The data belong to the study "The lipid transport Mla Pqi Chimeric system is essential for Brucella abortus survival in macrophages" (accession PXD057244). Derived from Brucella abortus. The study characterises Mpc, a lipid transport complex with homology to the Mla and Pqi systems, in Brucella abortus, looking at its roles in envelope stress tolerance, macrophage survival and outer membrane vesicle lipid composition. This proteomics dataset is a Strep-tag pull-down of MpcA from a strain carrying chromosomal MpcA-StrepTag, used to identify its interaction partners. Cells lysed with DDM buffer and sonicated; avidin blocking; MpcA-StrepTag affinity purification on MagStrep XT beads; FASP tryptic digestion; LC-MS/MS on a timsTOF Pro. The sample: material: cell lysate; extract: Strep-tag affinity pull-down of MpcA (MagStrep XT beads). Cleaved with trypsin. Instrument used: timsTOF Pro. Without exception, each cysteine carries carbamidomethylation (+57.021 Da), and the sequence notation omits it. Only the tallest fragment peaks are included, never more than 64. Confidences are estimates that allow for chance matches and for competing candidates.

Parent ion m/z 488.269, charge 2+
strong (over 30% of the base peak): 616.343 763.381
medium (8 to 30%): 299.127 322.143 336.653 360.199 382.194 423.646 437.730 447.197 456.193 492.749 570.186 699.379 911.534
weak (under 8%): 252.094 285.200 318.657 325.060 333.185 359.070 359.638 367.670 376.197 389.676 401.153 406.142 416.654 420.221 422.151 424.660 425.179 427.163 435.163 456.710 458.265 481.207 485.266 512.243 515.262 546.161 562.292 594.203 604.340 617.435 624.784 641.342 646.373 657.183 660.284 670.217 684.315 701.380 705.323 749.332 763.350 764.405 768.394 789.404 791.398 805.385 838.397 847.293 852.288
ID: LVM[Oxidation]PVSGTR (very strong)
PTMs: oxidation on M3; Formula: C41H74N12O13S; Calculated mass: 974.5219 Da; Intensity explained: 39%; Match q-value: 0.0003; Protein's organism: Brucella abortus
Labelled peaks: 333.185 y(3), 360.199 b(3), 382.194 y(7)++, 420.221 y(4), 616.343 y(6), 699.379 y(7)-CH4SO, 763.381 y(7)